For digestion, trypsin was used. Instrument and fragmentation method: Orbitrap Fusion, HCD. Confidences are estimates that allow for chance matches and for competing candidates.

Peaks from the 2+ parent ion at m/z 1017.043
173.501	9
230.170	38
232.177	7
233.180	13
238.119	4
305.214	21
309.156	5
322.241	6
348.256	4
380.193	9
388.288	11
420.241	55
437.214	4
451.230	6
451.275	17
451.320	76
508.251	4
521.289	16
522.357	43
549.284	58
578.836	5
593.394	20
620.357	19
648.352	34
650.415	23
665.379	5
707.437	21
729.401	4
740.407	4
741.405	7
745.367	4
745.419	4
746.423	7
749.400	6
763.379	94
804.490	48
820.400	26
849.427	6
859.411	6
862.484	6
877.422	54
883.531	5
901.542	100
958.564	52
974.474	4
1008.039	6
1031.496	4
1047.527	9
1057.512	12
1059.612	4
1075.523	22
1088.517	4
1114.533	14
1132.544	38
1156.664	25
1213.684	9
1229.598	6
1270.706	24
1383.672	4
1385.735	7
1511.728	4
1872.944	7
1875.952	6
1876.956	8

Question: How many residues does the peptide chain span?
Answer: Residues: 16.

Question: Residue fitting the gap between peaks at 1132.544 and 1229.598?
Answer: A residue mass of 97.053, that of proline (P), matches the observed gap of 97.054.

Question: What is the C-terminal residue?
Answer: Lysine, written K.

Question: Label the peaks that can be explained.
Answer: 451.320 y_1 | 522.357 y_2 | 593.394 y_3 | 650.415 y_4 | 707.437 y_5 | 804.490 y_6 | 901.542 y_7 | 958.564 y_8 | 1059.612 y_9 | 1156.664 y_10 | 578.836 y_10++ | 1213.684 y_11 | 1270.706 y_12 | 1385.735 y_13 | 420.241 b_1 | 549.284 b_2 | 648.352 b_3 | 763.379 b_4 | 820.400 b_5 | 877.422 b_6 | 974.474 b_7 | 1075.523 b_8 | 1132.544 b_9 | 1229.598 b_10 | 1383.672 b_12 | 1511.728 b_14 | 745.367 b_4-H2O | 859.411 b_6-H2O | 1057.512 b_8-H2O | 1114.533 b_9-H2O | 521.289 a_2 | 620.357 a_3 | 849.427 a_6 | 1047.527 a_8 | 1008.039 precursor-H2O++ | 309.156 internal-GPPG | 380.193 internal-PPGGA | 451.230 internal-PPGGAA | 305.214 whole tag

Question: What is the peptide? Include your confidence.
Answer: (+304.21)-DEVDGGPTGPPGGAAK(+304.21) (0.99)